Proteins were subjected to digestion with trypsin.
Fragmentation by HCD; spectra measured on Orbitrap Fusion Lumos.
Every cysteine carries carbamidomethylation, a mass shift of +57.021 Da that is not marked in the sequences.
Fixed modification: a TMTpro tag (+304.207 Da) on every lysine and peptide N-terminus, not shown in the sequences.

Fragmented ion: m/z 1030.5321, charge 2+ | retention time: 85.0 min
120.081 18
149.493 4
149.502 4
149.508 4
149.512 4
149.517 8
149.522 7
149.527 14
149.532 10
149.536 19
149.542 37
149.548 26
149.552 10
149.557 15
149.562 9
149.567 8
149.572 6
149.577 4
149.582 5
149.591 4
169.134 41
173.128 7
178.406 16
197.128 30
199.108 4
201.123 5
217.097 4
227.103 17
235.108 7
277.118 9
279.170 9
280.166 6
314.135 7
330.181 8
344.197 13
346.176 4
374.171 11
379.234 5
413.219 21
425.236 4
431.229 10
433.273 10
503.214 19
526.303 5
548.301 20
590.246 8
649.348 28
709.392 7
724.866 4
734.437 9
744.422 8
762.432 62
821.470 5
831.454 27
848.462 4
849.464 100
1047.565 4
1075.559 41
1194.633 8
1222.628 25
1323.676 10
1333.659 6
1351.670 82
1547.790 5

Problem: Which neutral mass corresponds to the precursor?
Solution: Neutral mass: 2059.050 Da; formula: (m/z − 1.00728) × 2.

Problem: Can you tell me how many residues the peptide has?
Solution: A total of 15 residues.

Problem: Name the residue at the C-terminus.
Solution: Phenylalanine (F).

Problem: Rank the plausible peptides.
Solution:
* QDTISPEFEPVFSLF - 0.99

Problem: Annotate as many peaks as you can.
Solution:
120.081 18 imm F
149.493 4 n/a
149.502 4 n/a
149.508 4 n/a
149.512 4 n/a
149.517 8 n/a
149.522 7 n/a
149.527 14 n/a
149.532 10 n/a
149.536 19 n/a
149.542 37 n/a
149.548 26 n/a
149.552 10 n/a
149.557 15 n/a
149.562 9 n/a
149.567 8 n/a
149.572 6 n/a
149.577 4 n/a
149.582 5 n/a
149.591 4 n/a
169.134 41 internal-PV-CO
173.128 7 internal-IS-CO
178.406 16 n/a
197.128 30 internal-PV
199.108 4 internal-PE-CO
201.123 5 internal-IS
217.097 4 internal-FS-H2O
227.103 17 internal-PE
235.108 7 internal-FS
277.118 9 internal-EF
279.170 9 y2
280.166 6 n/a
314.135 7 internal-SPE
330.181 8 n/a
344.197 13 internal-PVF
346.176 4 n/a
374.171 11 internal-PEF
379.234 5 n/a
413.219 21 n/a
425.236 4 n/a
431.229 10 internal-PVFS
433.273 10 b1
503.214 19 internal-PEFE
526.303 5 n/a
548.301 20 b2
590.246 8 n/a
649.348 28 b3
709.392 7 y6
724.866 4 n/a
734.437 9 a4
744.422 8 b4-H2O
762.432 62 b4
821.470 5 a5
831.454 27 b5-H2O
848.462 4 n/a
849.464 100 b5
1047.565 4 a7
1075.559 41 b7
1194.633 8 a8
1222.628 25 b8
1323.676 10 a9
1333.659 6 b9-H2O
1351.670 82 b9
1547.790 5 b11

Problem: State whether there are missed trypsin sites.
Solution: Missed sites: 0.

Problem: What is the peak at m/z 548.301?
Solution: The ion observed at m/z 548.301 is b2. It represents the first 2 residues (QD), charge 1+.

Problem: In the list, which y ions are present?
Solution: y2 and y6.

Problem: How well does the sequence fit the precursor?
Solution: Error +1.1 ppm vs. calculated m/z 1030.5310.